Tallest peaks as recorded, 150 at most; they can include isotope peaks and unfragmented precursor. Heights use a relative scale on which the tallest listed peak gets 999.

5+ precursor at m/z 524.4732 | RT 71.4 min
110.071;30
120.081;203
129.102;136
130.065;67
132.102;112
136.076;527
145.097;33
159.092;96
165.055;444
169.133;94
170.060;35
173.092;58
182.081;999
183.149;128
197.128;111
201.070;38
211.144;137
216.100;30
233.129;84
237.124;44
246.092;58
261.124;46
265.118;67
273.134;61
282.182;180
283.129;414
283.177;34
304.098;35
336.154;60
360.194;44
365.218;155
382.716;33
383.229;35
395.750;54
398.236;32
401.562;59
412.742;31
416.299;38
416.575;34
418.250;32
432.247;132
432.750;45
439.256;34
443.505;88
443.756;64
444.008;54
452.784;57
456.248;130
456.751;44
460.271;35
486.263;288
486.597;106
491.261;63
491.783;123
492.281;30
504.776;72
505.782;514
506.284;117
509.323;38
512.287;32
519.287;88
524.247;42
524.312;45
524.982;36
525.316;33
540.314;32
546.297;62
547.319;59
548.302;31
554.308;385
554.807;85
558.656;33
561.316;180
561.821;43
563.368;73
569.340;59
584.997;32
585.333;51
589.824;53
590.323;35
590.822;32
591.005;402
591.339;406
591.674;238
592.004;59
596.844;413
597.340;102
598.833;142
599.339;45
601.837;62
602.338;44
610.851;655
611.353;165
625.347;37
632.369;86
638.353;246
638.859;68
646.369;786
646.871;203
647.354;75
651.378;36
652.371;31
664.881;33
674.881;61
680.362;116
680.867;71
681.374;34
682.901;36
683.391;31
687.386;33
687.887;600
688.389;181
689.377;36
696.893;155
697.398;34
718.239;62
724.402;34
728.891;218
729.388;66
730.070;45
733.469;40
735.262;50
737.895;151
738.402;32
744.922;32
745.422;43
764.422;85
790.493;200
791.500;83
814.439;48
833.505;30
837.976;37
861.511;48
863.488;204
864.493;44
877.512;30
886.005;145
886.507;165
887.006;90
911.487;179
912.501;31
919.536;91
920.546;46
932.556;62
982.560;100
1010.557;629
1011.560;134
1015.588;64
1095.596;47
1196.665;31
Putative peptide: MNWECAIPGKKGTPWEGGLFKLR
Estimated probability: 0.90
Runners-up: none
Elemental formula: C120H184N32O30S2
Precursor mass error: -0.1 ppm
From protein: SUMO-conjugating enzyme UBC9 (UBE2I, P63279)
Protein positions: 39-61
Organism: Homo sapiens
Observed mass: 2617.330 Da
Fragment assignments: 120.081 [imm(F)], 159.092 [imm(W)], 246.092 [b2], 395.750 [y7 2+], 401.562 [y10 3+], 416.299 [y3], 460.271 [y8 2+], 558.656 [y15 3+], 563.368 [y4], 591.005 [y16 3+], 591.339 [y16 3+ isotope], 591.674 [y16 3+ 2nd isotope], 592.004 [y16 3+ 3rd isotope], 601.837 [y10 2+], 602.338 [y10 2+ isotope], 718.239 [b6-NH3], 733.469 [y6], 735.262 [b6], 744.922 [y13 2+], 745.422 [y13 2+ isotope], 790.493 [y7], 791.500 [y7 isotope], 886.005 [y16 2+], 886.507 [y16 2+ isotope], 887.006 [y16 2+ 2nd isotope], 919.536 [y8], 920.546 [y8 isotope]

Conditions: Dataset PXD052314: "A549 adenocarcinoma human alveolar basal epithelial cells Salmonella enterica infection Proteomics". The study covers Escherichia coli and Homo sapiens. The sample: strain: A549; material: cells. No enzymatic digestion preceded the measurement of these peptides. Fragment spectra were generated by HCD and measured on Orbitrap Exploris 480.